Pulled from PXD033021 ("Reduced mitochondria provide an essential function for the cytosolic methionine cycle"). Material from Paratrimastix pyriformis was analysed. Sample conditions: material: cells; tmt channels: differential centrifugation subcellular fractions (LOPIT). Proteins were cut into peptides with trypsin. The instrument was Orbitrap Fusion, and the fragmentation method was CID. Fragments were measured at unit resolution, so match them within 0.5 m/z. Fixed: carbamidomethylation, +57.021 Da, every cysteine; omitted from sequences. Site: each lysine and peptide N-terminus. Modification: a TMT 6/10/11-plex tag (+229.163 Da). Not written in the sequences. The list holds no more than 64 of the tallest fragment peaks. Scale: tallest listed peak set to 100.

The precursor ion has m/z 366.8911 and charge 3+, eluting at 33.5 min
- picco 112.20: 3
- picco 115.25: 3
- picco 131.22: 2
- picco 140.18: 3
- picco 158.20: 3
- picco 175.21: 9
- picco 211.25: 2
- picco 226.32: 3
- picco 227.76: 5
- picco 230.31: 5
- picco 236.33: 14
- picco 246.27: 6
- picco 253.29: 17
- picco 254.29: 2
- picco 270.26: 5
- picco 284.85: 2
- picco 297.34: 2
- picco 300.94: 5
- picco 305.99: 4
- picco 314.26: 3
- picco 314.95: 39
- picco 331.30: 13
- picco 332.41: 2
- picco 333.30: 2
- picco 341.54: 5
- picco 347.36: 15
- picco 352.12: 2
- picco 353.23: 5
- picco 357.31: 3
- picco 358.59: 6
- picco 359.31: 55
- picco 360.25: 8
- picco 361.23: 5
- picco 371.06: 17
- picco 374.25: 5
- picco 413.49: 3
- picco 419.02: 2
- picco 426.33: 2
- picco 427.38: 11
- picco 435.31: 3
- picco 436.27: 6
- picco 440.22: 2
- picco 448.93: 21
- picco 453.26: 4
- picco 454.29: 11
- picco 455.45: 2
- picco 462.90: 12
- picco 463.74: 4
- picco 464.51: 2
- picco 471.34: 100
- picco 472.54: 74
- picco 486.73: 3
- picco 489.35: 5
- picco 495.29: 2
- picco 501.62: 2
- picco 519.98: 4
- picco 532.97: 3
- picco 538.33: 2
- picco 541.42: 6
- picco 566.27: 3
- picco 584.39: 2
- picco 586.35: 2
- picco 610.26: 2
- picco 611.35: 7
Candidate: ELRPQAR, almost certain, 99%
Calculated monoisotopic mass: 1097.6508 Da; Error: +0.6 ppm; Bond coverage: 6 of 6; Organism: Paratrimastix pyriformis; Neutral mass: 1097.651 Da; Order not fixed by the main ion series: none
Ion assignments:
- picco 112.20: 3 unassigned
- picco 115.25: 3 unassigned
- picco 131.22: 2 unassigned
- picco 140.18: 3 unassigned
- picco 158.20: 3 y1-NH3
- picco 175.21: 9 y1
- picco 211.25: 2 unassigned
- picco 226.32: 3 unassigned
- picco 227.76: 5 unassigned
- picco 230.31: 5 unassigned
- picco 236.33: 14 y4++
- picco 246.27: 6 y2
- picco 253.29: 17 unassigned
- picco 254.29: 2 unassigned
- picco 270.26: 5 unassigned
- picco 284.85: 2 unassigned
- picco 297.34: 2 unassigned
- picco 300.94: 5 unassigned
- picco 305.99: 4 unassigned
- picco 314.26: 3 y5++
- picco 314.95: 39 unassigned
- picco 331.30: 13 a1
- picco 332.41: 2 unassigned
- picco 333.30: 2 unassigned
- picco 341.54: 5 unassigned
- picco 347.36: 15 unassigned
- picco 352.12: 2 unassigned
- picco 353.23: 5 unassigned
- picco 357.31: 3 y3-NH3
- picco 358.59: 6 unassigned
- picco 359.31: 55 b1
- picco 360.25: 8 b1 M+1
- picco 361.23: 5 unassigned
- picco 371.06: 17 y6++
- picco 374.25: 5 y3
- picco 413.49: 3 unassigned
- picco 419.02: 2 unassigned
- picco 426.33: 2 unassigned
- picco 427.38: 11 b5++
- picco 435.31: 3 unassigned
- picco 436.27: 6 unassigned
- picco 440.22: 2 unassigned
- picco 448.93: 21 unassigned
- picco 453.26: 4 unassigned
- picco 454.29: 11 unassigned
- picco 455.45: 2 unassigned
- picco 462.90: 12 b6++
- picco 463.74: 4 unassigned
- picco 464.51: 2 unassigned
- picco 471.34: 100 y4
- picco 472.54: 74 unassigned
- picco 486.73: 3 unassigned
- picco 489.35: 5 unassigned
- picco 495.29: 2 unassigned
- picco 501.62: 2 unassigned
- picco 519.98: 4 unassigned
- picco 532.97: 3 unassigned
- picco 538.33: 2 unassigned
- picco 541.42: 6 unassigned
- picco 566.27: 3 unassigned
- picco 584.39: 2 unassigned
- picco 586.35: 2 unassigned
- picco 610.26: 2 unassigned
- picco 611.35: 7 unassigned